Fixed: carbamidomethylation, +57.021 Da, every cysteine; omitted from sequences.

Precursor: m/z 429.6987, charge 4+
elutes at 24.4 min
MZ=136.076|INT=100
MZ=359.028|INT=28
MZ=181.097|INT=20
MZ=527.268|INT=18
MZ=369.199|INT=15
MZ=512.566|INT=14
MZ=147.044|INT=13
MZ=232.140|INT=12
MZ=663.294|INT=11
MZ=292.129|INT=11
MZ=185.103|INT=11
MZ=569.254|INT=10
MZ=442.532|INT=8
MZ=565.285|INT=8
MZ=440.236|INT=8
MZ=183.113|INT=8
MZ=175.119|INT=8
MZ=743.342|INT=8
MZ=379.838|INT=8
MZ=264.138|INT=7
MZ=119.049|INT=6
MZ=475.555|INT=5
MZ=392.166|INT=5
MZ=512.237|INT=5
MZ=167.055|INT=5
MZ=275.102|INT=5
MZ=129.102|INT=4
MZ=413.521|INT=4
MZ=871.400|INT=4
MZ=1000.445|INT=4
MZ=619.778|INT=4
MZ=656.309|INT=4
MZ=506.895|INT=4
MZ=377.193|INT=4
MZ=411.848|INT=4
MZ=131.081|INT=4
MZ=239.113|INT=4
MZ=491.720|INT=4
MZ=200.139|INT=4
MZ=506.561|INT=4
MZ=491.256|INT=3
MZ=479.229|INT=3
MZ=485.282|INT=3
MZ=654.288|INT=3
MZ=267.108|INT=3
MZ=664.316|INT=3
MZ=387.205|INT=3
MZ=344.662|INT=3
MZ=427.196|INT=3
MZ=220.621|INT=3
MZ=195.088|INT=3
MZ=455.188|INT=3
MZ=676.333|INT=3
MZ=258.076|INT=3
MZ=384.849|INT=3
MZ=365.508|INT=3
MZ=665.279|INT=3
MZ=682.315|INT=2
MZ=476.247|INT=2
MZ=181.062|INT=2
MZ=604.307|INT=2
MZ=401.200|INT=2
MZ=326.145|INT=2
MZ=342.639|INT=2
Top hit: YQVSTHEQSESAHGR (99%)
Modified residues: none
Calculated mass: 1714.7659 Da
Mass error: -0.1 ppm
Matched intensity: 61%
Backbone bonds with an ion: 13 of 14
Termini: one end was not made by the enzyme
Stretches of unproven order: Y1-Q2
Fragment matches: Imm-Y (136.076); y1 (175.119); y3++ (185.103); int(HG) (195.088); y4++ (220.621); y2 (232.140); int(TH) (239.113); y5++ (264.138); int(HE) (267.108); b2-NH3 (275.102); b2 (292.129); int(STH) (326.145); y3 (369.199); y10+++ (379.838); y11+++ (413.521); y8-H2O++ (427.196); y4 (440.236); y12+++ (442.532); int(STHE) (455.188); y13+++ (475.555); y9-H2O++ (491.720); y5 (527.268); y10++ (569.254); y11++ (619.778); y12-H2O++ (654.288); y6 (656.309); y12++ (663.294); y7 (743.342); y8 (871.400); y9 (1000.445)

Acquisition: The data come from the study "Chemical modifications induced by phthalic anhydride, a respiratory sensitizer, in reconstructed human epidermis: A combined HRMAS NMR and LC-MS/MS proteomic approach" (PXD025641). This one is from Homo sapiens. Conditions of this sample: material: reconstructed human epidermis. The proteins underwent trypsin digestion. The instrument in this experiment was Q Exactive HF.